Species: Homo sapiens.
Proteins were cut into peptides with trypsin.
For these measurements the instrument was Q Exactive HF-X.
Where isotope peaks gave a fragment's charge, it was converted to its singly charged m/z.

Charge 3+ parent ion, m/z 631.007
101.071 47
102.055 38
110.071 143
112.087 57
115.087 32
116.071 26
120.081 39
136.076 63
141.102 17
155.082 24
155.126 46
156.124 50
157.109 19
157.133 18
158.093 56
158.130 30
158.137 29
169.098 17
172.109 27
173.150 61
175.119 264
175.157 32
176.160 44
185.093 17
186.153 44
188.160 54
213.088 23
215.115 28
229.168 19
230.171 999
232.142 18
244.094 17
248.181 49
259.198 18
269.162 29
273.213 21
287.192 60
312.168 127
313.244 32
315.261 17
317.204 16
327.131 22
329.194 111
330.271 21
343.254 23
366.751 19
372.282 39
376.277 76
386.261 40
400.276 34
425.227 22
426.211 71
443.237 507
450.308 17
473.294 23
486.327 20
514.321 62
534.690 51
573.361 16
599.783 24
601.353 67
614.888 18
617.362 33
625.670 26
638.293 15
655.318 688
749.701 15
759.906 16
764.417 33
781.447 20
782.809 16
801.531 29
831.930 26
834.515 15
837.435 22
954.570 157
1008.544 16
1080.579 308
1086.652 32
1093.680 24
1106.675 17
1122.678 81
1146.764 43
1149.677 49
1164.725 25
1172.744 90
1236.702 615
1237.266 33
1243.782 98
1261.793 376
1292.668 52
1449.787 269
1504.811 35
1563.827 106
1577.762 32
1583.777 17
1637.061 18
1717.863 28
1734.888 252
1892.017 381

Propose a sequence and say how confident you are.
[TMT6plex]-GLNSYK[TMT6plex]DPDNPGR
How sure: 99%

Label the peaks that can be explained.
112.09 Imm-R-NH3, 136.08 Imm-Y, 157.11 y_1-H2O+, 158.09 y_1-NH3+, 175.12 y_1+, 215.12 y_2-NH3+, 230.17 intact tag, 232.14 y_2+, 259.20 a_1+, 287.19 b_1+, 312.17 y_3-NH3+, 327.13 internal PDN, 329.19 y_3+, 372.28 a_2+, 400.28 b_2+, 425.23 y_4-H2O+, 426.21 y_4-NH3+, 443.24 y_4+, 486.33 a_3+, 514.32 b_3+, 573.36 a_4+, 601.35 b_4+, 638.29 y_6-NH3+, 655.32 y_6+, 764.42 b_5+, 1236.70 b_7+

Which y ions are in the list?
y1, y2, y3, y4 and y6.

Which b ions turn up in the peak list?
b1, b2, b3, b4, b5 and b7.